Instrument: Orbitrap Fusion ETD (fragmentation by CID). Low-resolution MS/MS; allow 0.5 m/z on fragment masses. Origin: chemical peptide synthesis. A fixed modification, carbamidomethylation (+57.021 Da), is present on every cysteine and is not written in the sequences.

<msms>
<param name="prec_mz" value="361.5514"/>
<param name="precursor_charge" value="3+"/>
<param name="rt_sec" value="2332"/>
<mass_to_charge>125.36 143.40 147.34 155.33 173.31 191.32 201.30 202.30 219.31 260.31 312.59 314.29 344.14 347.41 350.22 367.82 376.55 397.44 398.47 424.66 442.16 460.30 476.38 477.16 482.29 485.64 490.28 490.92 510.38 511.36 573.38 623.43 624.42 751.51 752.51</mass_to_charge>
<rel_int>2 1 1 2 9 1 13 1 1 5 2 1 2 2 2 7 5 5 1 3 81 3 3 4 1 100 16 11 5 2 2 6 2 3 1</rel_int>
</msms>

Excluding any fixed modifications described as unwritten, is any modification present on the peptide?
No modification to report.

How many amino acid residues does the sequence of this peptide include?
9 residues in total.

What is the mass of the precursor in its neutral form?
1081.632 Da, from (m/z − 1.00728) × 3.

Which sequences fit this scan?
LSMQILHLK, 0.99

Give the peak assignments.
260.31,y2
397.44,y3
510.38,y4
623.43,y5
751.51,y6
376.55,y6^2
442.16,y7^2
485.64,y8^2
201.30,b2
460.30,b4
573.38,b5
476.38,y8-18^2
173.31,a2
398.47,y3 isotope
511.36,y4 isotope
624.42,y5 isotope
752.51,y6 isotope